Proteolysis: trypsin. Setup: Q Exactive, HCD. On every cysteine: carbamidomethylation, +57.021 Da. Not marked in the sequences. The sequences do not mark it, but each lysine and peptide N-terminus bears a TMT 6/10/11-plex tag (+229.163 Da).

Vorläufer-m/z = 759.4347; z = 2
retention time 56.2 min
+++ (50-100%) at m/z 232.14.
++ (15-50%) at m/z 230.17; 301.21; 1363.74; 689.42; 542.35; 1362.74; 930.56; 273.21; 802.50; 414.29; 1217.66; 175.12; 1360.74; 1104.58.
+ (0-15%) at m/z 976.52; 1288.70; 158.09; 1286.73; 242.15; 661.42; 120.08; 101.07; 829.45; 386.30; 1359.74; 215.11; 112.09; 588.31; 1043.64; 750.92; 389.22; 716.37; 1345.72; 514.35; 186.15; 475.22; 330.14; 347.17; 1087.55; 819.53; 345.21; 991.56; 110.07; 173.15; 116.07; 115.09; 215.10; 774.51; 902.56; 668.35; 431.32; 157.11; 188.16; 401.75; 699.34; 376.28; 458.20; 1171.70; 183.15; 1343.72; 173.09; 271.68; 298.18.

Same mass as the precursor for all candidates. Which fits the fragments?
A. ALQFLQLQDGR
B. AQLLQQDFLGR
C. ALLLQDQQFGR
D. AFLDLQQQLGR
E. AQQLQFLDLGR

Option A. Matched b and y ions stand at 19 for A, 7 for B, 7 for C, 5 for D and 5 for E.

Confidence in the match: firm
Explained peaks:
- y1, 175.12
- y2, 232.14
- y3, 347.17
- y4, 475.22
- y5, 588.31
- y6, 716.37
- y7, 829.45
- y8, 976.52
- y9, 1104.58
- y10, 1217.66
- b1, 301.21
- b2, 414.29
- b3, 542.35
- b4, 689.42
- b5, 802.50
- b6, 930.56
- b7, 1043.64
- b8, 1171.70
- b9, 1286.73
- y1-H2O, 157.11
- y1-NH3, 158.09
- y2-NH3, 215.11
- y3-NH3, 330.14
- y4-NH3, 458.20
- y6-NH3, 699.34
- y9-NH3, 1087.55
- a1, 273.21
- a2, 386.30
- a3, 514.35
- a4, 661.42
- a5, 774.51
- a6, 902.56
- p-NH3++, 750.92
- int. LQ, 242.15
- int. LQF, 389.22
- immonium Q, 101.07
- immonium R-NH3, 112.09
- immonium F, 120.08
- intact tag, 230.17